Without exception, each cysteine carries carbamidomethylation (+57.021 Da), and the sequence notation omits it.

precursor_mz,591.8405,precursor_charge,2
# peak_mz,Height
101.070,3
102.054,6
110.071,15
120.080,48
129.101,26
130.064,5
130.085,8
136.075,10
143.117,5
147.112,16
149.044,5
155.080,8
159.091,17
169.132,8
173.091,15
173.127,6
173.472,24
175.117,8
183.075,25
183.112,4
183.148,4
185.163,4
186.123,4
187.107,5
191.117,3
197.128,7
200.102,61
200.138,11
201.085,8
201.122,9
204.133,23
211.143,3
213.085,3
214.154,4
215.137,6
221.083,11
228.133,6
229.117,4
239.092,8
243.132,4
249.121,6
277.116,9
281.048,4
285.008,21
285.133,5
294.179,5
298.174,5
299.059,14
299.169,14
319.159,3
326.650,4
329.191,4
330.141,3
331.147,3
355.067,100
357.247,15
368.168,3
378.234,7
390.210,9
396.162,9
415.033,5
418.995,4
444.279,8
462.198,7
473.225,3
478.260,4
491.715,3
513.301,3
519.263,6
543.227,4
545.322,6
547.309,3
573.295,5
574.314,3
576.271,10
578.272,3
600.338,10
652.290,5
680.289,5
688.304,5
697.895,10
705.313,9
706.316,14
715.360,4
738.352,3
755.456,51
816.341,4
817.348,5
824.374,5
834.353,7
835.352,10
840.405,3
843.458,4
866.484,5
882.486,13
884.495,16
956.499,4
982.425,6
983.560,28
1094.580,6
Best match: AQVEPLTSPLK, confident, 99%
Modifications: none
Bond coverage: 7 of 10
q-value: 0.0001
Residues the ladder does not order: A1-Q2, P5-L6, P9-L10
Assigned peaks: 147.112 y1, 357.247 y3, 444.279 y4, 545.322 y5, 755.456 y7, 378.234 y7 2+, 884.495 y8, 983.560 y9, 200.102 b2, 299.169 b3, 129.101 y1-H2O, 130.085 y1-NH3, 866.484 y8-H2O, 547.309 y10-H2O 2+, 183.075 b2-NH3, 298.174 SPL internal, 101.070 imm. Q, 102.054 imm. E
Likely interfering peptide: EAFEEGEWGK/2 at m/z 591.26, with 201.085 b2, 204.133 y2, 390.210 y3, 576.271 y5, 705.313 y6, 834.353 y7

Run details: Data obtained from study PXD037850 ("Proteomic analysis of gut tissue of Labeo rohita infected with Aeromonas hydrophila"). The sample is from Labeo rohita. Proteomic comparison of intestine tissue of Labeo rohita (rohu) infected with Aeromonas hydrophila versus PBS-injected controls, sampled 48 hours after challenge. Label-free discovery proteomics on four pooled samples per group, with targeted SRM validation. Sample conditions: material: intestine tissue; treatment: vehicle (PBS injection); time: 48 hours post infection. The protease used was trypsin. Measured on Orbitrap Fusion (HCD).